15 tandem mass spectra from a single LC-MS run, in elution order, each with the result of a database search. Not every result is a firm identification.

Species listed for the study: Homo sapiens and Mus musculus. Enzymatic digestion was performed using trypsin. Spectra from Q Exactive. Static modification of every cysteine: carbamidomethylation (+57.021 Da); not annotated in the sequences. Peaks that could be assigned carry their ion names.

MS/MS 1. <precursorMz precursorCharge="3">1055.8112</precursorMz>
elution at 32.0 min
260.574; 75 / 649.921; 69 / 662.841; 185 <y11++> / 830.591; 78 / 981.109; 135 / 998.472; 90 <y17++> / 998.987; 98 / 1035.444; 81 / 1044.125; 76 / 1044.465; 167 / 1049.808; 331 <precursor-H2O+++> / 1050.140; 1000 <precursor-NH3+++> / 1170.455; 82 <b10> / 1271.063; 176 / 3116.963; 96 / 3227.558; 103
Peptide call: QPREDGNEEDKENQGDETQGQQPPQRR
Probability correct: 0.60
Other candidates: nothing close

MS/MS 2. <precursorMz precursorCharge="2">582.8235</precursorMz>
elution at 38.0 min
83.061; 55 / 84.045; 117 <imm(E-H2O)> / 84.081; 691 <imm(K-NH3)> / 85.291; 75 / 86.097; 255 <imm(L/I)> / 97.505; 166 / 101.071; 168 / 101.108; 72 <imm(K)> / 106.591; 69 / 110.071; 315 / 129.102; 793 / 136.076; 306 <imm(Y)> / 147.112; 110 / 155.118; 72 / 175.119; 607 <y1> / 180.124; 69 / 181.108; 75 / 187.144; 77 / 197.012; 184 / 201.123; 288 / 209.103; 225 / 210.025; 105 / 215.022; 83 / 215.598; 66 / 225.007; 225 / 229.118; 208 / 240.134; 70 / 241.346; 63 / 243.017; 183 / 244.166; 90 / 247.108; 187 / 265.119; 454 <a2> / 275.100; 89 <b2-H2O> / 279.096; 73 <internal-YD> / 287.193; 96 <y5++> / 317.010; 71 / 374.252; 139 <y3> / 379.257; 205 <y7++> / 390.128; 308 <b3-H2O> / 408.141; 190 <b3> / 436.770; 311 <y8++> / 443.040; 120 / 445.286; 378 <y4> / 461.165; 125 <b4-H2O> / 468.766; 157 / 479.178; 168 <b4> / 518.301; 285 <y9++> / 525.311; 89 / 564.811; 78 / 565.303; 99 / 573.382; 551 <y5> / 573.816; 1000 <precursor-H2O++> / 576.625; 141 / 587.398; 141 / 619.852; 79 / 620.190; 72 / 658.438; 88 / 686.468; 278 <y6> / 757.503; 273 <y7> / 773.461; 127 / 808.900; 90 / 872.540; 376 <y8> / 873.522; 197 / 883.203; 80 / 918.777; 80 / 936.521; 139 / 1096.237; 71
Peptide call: EYDALKAAKR
Probability correct: 0.99
Other candidates: nothing close
Modifications: none
Molecular formula: C51H85N15O16
Monoisotopic mass: 1163.6299 Da
Source protein: Leucine-rich repeat-containing protein 59 (LRRC59, Q96AG4)
Location: 202-211
Apparently also in the isolation window: DLYDAGVKRK, 2+, precursor 582.82. Ions: y1 147.112, b2 229.118, y5 587.398, y6 658.438, y7 773.461, y8 936.521

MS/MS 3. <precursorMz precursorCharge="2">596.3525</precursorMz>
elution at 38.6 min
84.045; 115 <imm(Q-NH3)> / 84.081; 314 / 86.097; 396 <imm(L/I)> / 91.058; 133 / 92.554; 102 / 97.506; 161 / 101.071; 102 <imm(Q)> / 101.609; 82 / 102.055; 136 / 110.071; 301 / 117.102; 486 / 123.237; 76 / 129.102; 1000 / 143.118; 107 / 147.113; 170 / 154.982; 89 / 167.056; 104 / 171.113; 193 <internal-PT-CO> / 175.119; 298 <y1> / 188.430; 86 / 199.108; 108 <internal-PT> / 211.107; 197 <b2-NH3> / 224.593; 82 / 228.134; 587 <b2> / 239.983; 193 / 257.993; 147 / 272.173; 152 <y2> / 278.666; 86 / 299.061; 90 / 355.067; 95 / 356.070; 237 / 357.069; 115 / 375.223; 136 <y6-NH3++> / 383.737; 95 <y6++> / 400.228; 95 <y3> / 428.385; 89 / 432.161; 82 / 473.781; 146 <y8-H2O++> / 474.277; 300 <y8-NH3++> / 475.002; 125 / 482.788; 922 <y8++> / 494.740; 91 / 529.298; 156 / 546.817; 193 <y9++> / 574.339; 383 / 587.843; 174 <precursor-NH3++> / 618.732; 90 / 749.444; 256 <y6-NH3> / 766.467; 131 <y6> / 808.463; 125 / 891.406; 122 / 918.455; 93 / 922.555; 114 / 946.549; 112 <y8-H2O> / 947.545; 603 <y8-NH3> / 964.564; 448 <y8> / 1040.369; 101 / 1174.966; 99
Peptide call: VQPTPLRQPR
Probability correct: 0.99
Other candidates: nothing close
Modifications: none
Molecular formula: C52H90N18O14
Monoisotopic mass: 1190.6884 Da
Source protein: Protein adenylyltransferase SelO, mitochondrial (SELENOO, Q9BVL4)
Location: 85-94

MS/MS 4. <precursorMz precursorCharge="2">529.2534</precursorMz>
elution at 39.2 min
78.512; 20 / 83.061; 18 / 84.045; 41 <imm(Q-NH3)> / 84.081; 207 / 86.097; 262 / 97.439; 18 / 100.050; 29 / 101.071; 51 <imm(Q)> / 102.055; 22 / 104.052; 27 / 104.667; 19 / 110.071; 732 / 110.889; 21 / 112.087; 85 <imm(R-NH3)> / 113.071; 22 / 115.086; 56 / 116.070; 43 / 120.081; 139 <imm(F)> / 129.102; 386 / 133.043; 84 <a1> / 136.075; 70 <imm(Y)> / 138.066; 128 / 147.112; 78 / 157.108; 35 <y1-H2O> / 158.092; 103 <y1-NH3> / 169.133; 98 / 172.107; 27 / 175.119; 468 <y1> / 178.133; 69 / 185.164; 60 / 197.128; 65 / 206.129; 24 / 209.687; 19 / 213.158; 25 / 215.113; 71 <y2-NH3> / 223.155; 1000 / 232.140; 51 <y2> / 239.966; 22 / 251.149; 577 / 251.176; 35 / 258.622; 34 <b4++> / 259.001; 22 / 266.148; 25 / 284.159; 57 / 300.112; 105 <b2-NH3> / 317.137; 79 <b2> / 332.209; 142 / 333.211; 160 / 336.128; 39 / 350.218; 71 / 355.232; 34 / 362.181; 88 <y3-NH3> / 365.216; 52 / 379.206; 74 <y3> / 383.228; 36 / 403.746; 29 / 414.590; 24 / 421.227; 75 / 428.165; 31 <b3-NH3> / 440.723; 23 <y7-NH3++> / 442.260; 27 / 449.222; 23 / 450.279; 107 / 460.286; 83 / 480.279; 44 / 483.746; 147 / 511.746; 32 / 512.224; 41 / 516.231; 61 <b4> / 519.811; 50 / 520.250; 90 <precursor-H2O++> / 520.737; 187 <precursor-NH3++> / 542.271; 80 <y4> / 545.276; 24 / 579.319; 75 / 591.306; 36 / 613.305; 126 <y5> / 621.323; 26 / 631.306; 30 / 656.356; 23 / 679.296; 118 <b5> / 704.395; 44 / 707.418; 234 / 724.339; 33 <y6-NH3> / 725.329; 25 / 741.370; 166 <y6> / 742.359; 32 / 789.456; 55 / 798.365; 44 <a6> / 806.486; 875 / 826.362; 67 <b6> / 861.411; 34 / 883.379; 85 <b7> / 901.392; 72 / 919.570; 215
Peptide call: CRQAYFGR
Probability correct: 0.99
Other candidates: nothing close
Modifications: only the fixed ones
Molecular formula: C45H68N16O12S
Monoisotopic mass: 1056.4923 Da
Source protein: Carnitine O-palmitoyltransferase 1, liver isoform (CPT1A, P50416)
Location: 394-401
Apparently also in the isolation window: HIVKEFKR, 2+, precursor 528.82. Ions: b2 251.149, b3 350.218, y3 450.279, y4 579.319, y5 707.418, y6 806.486, y7 919.570

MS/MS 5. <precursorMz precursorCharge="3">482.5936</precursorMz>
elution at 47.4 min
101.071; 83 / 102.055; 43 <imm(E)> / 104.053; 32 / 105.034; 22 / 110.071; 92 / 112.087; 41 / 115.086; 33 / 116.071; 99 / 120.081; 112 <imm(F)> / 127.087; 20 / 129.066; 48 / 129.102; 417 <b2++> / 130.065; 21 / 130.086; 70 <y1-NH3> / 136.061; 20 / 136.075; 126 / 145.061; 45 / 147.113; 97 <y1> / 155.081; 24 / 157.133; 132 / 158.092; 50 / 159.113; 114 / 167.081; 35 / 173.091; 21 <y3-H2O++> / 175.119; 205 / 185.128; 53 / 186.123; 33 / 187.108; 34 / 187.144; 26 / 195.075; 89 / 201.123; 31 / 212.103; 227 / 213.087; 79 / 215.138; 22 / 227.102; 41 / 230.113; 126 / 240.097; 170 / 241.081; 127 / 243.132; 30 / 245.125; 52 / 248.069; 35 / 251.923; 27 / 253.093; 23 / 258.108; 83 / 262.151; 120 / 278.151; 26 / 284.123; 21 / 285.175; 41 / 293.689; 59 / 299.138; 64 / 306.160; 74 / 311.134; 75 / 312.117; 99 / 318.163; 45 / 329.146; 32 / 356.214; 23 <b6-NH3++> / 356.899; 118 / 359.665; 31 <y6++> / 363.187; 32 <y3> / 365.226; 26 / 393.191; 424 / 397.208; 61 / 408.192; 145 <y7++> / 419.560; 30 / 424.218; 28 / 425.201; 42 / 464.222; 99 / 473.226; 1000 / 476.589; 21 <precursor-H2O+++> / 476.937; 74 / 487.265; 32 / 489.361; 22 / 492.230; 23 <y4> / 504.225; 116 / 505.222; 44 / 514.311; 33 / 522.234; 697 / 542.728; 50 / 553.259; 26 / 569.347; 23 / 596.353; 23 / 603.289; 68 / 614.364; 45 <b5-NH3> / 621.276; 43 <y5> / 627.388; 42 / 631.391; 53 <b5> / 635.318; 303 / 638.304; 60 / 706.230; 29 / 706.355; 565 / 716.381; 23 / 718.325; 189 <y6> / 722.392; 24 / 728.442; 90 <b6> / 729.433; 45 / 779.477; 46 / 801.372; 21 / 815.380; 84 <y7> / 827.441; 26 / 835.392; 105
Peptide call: KKLFNPPEESEK
Probability correct: 0.99
Other candidates: nothing close
Modifications: none
Molecular formula: C65H104N16O21
Monoisotopic mass: 1444.7562 Da
Source protein: COX assembly mitochondrial protein 2 homolog (CMC2, Q9NRP2)
Location: 68-79

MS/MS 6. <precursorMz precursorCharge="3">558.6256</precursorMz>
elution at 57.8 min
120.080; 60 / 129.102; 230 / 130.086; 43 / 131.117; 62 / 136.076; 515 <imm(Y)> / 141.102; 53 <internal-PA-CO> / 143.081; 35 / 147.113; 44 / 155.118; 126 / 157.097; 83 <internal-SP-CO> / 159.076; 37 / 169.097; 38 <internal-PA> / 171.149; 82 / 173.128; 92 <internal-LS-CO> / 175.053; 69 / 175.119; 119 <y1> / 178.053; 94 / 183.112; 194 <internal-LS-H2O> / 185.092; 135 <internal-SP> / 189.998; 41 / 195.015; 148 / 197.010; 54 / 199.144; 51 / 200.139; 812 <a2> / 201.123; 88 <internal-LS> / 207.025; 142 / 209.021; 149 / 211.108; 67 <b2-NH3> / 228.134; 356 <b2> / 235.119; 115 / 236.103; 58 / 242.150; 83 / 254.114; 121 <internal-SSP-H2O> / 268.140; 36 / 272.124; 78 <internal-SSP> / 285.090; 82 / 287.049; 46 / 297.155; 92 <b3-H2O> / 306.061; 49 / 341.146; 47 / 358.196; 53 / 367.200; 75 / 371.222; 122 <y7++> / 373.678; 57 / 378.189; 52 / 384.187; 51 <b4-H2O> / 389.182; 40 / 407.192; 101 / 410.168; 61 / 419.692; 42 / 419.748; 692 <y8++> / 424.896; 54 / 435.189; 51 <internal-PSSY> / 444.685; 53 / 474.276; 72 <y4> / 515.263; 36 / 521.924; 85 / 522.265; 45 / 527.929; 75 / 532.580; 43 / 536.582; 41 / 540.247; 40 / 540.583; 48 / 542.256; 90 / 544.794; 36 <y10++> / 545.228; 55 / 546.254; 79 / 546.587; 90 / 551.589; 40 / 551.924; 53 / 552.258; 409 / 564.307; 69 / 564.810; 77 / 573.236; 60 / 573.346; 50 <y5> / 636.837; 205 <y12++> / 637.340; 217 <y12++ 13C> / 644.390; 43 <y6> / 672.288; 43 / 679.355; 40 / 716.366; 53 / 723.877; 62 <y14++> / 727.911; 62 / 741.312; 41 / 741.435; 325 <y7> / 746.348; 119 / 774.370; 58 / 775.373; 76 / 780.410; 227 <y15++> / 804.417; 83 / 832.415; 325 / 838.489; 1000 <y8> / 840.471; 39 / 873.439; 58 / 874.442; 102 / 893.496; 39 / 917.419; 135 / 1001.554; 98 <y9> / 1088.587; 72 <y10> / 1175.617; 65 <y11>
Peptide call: NLSSPSSYPPAVNKGR
Probability correct: 0.99
Other candidates: nothing close
Modifications: none
Molecular formula: C72H116N22O24
Monoisotopic mass: 1672.8533 Da
Source protein: Isoform 2 of NADH dehydrogenase [ubiquinone] flavoprotein 3, mitochondrial (NDUFV3, P56181-2)
Location: 79-94

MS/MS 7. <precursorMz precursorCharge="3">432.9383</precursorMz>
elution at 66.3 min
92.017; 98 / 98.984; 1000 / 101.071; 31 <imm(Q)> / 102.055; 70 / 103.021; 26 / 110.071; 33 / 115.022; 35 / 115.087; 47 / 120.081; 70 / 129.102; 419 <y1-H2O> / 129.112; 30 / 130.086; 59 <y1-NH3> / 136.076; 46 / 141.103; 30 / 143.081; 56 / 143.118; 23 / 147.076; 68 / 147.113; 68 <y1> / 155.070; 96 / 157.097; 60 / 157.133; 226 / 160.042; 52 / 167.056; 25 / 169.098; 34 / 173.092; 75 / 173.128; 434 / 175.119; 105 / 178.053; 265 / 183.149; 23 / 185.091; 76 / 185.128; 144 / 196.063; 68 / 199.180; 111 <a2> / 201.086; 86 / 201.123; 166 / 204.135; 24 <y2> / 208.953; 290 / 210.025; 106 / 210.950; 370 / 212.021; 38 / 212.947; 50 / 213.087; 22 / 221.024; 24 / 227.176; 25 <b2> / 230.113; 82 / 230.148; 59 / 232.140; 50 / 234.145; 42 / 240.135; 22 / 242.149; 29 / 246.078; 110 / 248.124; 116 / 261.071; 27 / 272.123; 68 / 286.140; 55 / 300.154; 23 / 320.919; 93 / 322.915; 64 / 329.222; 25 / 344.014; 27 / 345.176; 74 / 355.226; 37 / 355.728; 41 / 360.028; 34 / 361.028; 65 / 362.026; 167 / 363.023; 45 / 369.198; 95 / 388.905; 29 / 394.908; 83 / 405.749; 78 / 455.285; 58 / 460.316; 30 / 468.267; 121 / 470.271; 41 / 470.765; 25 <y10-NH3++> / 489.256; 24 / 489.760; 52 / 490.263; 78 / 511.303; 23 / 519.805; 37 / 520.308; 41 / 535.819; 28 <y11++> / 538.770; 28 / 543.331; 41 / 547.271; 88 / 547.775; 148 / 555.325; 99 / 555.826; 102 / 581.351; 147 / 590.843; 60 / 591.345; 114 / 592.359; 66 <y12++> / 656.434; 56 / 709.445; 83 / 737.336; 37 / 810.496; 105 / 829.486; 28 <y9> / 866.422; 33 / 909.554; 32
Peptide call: LLLQAGKAGLQGK
Probability correct: 0.90
Other candidates: nothing close
Modifications: none
Molecular formula: C58H105N17O16
Monoisotopic mass: 1295.7925 Da
Source protein: rRNA methyltransferase 1, mitochondrial (MRM1, Q6IN84)
Location: 72-84
Apparently also in the isolation window: LAAEVTKLVHGR, 3+, precursor 431.93. Ions: y1 175.119, b2 185.128, y2 232.140, y3 369.198, y4 468.267, y5 581.351, y6 709.445, y7 810.496

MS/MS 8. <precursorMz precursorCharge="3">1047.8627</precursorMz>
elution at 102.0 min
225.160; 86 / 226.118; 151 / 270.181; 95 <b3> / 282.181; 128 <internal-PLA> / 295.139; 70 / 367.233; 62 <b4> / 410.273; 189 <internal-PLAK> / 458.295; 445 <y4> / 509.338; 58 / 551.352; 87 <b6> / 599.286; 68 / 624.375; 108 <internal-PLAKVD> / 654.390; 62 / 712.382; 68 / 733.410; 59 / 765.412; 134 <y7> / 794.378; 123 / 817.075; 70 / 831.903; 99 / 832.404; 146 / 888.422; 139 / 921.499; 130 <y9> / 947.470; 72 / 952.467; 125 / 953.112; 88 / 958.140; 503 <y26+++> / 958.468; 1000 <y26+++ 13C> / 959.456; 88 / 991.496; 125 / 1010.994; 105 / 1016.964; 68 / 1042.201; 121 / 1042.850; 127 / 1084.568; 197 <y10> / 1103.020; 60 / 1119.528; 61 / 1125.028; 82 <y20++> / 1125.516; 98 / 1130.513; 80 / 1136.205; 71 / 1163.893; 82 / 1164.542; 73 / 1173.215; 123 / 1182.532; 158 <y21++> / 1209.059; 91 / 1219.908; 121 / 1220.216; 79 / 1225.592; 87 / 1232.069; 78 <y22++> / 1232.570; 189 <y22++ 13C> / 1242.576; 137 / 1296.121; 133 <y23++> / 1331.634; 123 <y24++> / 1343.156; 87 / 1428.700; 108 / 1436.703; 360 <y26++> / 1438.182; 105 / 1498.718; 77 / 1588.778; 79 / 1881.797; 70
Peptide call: GIVPLAKVDCTANTNTCNKYGVSGYPTLK
Probability correct: 0.90
Other candidates: nothing close
Modifications: only the fixed ones
Molecular formula: C136H221N37O44S2
Monoisotopic mass: 3140.5635 Da

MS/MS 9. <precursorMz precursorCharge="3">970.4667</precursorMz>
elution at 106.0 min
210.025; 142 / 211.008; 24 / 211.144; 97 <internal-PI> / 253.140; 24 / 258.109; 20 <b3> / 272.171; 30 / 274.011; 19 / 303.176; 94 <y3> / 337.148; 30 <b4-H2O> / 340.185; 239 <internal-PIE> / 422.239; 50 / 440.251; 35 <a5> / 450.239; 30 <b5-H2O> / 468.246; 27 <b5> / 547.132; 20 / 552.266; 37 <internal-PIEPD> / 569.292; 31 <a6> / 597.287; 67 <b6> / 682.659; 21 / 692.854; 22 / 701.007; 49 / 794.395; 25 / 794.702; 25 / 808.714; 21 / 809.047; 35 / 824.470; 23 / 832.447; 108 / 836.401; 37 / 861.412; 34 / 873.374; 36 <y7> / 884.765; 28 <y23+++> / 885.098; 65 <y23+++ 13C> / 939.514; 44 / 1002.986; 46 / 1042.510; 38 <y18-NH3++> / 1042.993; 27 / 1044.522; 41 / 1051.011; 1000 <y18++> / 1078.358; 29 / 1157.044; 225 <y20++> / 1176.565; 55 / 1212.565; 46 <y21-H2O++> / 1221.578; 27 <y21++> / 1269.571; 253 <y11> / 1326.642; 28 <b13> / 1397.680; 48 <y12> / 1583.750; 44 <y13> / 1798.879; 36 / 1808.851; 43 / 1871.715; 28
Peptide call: EGAPIEPDPPVSHWKPEAVYYEDGAR
Probability correct: 0.90
Other candidates: nothing close
Modifications: none
Molecular formula: C132H189N33O42
Monoisotopic mass: 2908.3668 Da
Source protein: Isoform 2 of Serine/threonine-protein phosphatase PGAM5, mitochondrial (Pgam5, Q8BX10-2)
Location: 176-201

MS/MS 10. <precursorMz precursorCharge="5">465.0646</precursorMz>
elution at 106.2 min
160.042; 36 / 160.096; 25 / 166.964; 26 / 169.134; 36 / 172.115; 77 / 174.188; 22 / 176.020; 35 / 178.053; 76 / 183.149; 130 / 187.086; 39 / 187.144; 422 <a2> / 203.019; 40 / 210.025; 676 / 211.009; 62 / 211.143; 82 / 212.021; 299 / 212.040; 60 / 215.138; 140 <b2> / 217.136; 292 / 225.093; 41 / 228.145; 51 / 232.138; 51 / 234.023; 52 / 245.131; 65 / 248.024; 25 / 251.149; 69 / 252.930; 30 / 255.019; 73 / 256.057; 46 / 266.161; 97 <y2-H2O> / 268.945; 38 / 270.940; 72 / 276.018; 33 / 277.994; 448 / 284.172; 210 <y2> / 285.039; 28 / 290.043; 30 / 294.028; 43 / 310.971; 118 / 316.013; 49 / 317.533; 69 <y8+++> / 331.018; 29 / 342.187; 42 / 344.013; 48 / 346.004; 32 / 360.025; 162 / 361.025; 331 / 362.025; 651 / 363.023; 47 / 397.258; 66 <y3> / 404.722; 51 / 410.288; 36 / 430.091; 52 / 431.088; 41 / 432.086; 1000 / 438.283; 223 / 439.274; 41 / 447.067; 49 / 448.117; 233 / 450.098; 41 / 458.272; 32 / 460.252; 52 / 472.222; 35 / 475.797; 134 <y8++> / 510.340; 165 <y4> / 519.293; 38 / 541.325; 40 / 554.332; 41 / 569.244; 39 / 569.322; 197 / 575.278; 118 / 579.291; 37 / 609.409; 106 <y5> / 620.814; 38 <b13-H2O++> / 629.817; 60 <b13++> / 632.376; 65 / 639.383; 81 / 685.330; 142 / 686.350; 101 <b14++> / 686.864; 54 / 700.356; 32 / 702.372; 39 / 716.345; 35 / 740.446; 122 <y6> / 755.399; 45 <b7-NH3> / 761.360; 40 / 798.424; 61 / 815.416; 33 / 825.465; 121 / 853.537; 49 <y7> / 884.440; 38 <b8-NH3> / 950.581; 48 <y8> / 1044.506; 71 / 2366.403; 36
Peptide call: TLEDGKKEAAASGLPLMVIIHK
Probability correct: 0.90
Other candidates: nothing close
Modifications: none
Molecular formula: C103H177N27O31S
Monoisotopic mass: 2320.2825 Da

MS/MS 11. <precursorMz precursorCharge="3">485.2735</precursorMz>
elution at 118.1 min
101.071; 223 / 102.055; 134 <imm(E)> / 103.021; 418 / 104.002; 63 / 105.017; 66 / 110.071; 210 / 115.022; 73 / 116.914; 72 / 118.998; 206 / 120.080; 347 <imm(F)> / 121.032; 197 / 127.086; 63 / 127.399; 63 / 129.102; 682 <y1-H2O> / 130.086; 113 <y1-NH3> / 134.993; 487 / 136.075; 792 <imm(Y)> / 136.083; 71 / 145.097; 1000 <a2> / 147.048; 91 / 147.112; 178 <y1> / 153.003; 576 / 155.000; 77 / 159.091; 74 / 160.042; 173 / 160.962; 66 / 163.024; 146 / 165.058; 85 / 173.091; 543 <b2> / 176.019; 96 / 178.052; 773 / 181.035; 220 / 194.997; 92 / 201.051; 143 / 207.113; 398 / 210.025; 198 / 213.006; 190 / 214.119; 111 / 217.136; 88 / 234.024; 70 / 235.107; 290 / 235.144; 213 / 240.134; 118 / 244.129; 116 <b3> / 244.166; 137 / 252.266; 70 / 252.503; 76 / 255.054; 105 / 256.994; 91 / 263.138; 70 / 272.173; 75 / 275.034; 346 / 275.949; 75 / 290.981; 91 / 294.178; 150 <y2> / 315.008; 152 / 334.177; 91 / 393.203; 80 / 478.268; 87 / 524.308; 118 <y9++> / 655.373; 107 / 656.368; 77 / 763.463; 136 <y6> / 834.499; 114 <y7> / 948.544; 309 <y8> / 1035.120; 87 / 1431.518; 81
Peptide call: TAAYVNAIEKVFK
Probability correct: 0.99
Other candidates: nothing close
Modifications: none
Molecular formula: C68H108N16O19
Monoisotopic mass: 1452.7977 Da

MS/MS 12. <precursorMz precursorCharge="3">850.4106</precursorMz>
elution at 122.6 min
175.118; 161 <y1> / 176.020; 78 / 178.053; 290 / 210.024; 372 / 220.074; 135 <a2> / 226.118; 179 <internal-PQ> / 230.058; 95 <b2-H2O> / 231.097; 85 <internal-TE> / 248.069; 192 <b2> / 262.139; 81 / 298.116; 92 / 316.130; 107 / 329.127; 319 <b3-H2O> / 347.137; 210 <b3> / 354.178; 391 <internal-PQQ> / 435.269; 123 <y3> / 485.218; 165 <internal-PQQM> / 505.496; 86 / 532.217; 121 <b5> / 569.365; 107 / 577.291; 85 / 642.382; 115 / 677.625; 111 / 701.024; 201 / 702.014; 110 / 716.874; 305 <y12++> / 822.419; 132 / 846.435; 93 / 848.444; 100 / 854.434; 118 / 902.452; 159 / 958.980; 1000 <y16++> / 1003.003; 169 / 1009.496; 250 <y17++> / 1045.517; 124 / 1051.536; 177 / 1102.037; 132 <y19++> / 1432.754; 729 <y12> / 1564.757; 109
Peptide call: CSVNATPQQMPQTEKAVEDFLR
Probability correct: 0.90
Other candidates: nothing close
Modifications: only the fixed ones
Molecular formula: C107H173N31O37S2
Monoisotopic mass: 2548.2050 Da
Source protein: Presequence protease, mitochondrial (PITRM1, Q5JRX3)
Location: 780-801

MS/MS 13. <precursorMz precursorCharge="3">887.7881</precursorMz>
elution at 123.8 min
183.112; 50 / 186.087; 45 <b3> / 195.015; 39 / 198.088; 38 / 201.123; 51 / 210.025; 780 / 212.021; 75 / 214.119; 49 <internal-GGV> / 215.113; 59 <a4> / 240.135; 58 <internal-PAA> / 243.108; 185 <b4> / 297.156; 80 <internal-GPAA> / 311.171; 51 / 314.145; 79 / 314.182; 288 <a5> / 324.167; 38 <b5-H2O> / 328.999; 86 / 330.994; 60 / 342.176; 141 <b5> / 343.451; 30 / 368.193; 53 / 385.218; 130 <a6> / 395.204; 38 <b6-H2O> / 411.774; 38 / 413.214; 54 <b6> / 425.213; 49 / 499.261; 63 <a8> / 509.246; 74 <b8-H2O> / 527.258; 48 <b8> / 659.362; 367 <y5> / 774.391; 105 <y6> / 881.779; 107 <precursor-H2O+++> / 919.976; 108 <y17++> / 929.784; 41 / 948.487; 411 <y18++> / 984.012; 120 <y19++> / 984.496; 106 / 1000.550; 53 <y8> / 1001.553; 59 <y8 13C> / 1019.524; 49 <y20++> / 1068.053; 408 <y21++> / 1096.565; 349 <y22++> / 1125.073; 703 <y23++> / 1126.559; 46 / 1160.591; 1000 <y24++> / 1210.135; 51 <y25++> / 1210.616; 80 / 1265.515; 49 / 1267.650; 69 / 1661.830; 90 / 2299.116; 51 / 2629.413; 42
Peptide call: GAGGVAGGPAAGPGRSPGESALLDGWLQR
Probability correct: 0.90
Other candidates: nothing close
Modifications: none
Molecular formula: C114H181N37O37
Monoisotopic mass: 2660.3419 Da
Source protein: Mitoferrin-2 (SLC25A28, Q96A46)
Location: 7-35

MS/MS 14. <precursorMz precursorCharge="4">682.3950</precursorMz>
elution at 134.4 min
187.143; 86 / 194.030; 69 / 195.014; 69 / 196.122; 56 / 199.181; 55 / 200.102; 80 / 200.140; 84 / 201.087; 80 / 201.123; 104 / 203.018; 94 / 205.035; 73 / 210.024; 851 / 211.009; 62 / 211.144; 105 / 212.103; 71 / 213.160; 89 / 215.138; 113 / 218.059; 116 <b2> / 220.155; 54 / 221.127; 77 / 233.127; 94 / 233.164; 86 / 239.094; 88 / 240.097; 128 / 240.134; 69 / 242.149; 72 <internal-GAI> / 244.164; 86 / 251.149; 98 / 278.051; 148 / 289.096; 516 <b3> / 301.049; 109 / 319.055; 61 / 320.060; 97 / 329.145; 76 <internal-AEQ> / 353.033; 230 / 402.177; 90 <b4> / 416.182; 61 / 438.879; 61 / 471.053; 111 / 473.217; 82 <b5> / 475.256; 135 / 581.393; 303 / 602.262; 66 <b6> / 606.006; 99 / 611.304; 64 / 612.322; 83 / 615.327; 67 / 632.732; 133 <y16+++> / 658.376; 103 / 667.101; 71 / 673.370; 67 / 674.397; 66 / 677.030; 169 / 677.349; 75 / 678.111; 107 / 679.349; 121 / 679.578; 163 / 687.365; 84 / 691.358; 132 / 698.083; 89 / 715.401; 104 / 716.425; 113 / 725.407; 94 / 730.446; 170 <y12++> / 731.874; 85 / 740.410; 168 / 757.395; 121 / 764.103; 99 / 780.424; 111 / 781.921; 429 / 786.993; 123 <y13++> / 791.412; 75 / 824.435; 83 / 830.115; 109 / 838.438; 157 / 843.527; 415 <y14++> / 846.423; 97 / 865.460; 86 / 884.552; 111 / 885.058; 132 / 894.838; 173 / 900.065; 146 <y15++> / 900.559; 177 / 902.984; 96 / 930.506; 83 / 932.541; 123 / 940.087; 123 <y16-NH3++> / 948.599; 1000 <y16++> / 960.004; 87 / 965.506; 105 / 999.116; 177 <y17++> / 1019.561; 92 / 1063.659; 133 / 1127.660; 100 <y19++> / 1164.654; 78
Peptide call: CGAIAEQTPILLLFLLRNSRKQGK
Probability correct: 0.90
Other candidates: nothing close
Modifications: only the fixed ones
Molecular formula: C121H208N36O33S
Monoisotopic mass: 2725.5425 Da
Source protein: Leucine-rich PPR motif-containing protein, mitochondrial (LRPPRC, P42704)
Location: 1277-1300

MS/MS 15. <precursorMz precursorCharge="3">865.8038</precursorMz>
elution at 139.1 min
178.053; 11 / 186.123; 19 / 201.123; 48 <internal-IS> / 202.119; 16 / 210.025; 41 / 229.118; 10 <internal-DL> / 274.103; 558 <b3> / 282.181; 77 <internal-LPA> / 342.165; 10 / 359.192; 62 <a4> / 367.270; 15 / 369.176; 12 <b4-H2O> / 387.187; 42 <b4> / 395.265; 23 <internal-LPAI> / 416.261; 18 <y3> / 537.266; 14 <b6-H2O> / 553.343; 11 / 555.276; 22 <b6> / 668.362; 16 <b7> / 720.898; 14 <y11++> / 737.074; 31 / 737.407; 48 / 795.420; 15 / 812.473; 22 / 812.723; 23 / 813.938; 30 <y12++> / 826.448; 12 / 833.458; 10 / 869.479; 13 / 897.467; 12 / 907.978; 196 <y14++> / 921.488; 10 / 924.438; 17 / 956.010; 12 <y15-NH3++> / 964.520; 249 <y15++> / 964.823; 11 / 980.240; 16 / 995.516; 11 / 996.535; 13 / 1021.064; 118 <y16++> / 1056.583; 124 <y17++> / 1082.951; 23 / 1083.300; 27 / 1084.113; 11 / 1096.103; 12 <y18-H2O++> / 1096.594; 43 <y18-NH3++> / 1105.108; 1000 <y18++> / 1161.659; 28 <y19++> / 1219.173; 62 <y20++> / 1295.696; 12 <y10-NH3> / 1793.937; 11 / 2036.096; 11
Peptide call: SADLPAIISTWQELRQLQEQIR
Probability correct: 0.90
Other candidates: nothing close
Modifications: none
Molecular formula: C114H187N33O36
Monoisotopic mass: 2594.3816 Da
Source protein: Serine--tRNA ligase, mitochondrial (SARS2, Q9NP81)
Location: 83-104